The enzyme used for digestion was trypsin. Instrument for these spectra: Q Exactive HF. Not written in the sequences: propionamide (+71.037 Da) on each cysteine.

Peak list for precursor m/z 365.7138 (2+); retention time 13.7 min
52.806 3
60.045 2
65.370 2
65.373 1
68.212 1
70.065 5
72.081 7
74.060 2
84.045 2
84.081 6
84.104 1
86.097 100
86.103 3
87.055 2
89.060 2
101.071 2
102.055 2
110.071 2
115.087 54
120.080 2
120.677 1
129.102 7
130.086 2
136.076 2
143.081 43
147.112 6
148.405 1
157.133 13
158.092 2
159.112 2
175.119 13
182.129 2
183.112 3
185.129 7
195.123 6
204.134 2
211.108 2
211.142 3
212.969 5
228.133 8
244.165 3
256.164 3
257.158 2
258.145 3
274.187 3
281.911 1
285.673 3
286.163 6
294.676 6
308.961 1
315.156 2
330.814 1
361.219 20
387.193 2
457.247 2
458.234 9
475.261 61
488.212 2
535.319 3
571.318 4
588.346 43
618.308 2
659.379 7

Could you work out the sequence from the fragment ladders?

The precursor has m/z 365.7138 and charge 2+, which gives a neutral mass of 729.413 Da.

Here is the y series, read from the C-terminus and starting from water plus a proton (19.018):
y1 175.119: +156.101 = R
y2 274.187: +99.068 = V
y3 361.219: +87.032 = S
y4 475.261: +114.042 = N
y5 588.346: +113.085 = L/I
y6 659.379: +71.033 = A
Remaining mass between the last y ion and MH+: 71.04 = A

The b series is read from the N-terminus and starts from a proton (1.007):
b2 143.081: +142.074 = a gap consistent with A + A
b3 256.164: +113.083 = L/I

For the matched peptide, AALNSVR, the calculated mass is 729.413 Da. Telling L from I takes more than these masses.

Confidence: 99%
Peak identities: 60.045 = immonium S, 72.081 = immonium V, 86.097 = immonium L/I, 87.055 = immonium N, 115.087 = a2, 143.081 = b2, 157.133 = int(AL-CO), 158.092 = y1-NH3, 175.119 = y1, 185.129 = int(AL), 228.133 = int(LN), 256.164 = b3, 257.158 = y2-NH3, 274.187 = y2, 285.673 = y5-H2O++, 286.163 = y5-NH3++, 294.676 = y5++, 361.219 = y3, 457.247 = y4-H2O, 458.234 = y4-NH3, 475.261 = y4, 571.318 = y5-NH3, 588.346 = y5, 659.379 = y6